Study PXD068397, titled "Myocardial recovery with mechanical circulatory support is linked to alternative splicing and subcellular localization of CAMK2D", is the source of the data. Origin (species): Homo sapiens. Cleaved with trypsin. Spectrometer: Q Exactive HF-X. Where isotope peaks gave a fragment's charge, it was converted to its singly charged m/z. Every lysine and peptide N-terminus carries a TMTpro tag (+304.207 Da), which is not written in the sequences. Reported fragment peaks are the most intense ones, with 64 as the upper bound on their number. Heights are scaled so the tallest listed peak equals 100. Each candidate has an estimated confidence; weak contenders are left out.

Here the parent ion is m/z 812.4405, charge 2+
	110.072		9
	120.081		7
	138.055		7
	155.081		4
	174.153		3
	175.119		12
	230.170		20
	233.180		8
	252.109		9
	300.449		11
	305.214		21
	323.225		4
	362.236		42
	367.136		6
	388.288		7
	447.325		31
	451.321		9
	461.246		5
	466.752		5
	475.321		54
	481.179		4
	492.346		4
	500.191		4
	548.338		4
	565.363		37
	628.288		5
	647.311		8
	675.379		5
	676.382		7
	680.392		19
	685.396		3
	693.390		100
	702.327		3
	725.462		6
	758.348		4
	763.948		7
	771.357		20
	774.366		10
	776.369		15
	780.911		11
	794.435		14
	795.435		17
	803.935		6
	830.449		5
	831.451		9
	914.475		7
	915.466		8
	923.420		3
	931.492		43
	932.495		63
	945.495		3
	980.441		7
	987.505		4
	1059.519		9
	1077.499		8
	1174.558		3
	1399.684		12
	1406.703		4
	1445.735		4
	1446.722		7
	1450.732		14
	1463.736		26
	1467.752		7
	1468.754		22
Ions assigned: y(1) +K (451.321); y(2) +N (565.363); y(3) +D (680.392); y(4) +N (794.435); y(5) +H (931.492); b(1) +G (362.236); b(2) +I (475.321); b(3) +W[Dioxidation] (693.390); b(4) +H (830.449); b(6) +ND (1059.519); y(2)-NH3 (548.338); b(3)-H2O (675.379); a(2) (447.325); prec-NH3^2 (803.935); int HN (252.109); int HND (367.136); int HNDN (481.179); immonium H (110.072); intact tag (305.214)
Putative peptide: GIW[Dioxidation]HNDNK
Certainty: 0.90
Other possibilities: none found
Mass error: +0.2 ppm | Share of listed intensity explained: 50% | Bonds covered: 7 of 7 | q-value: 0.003 | Measured neutral mass: 1622.866 Da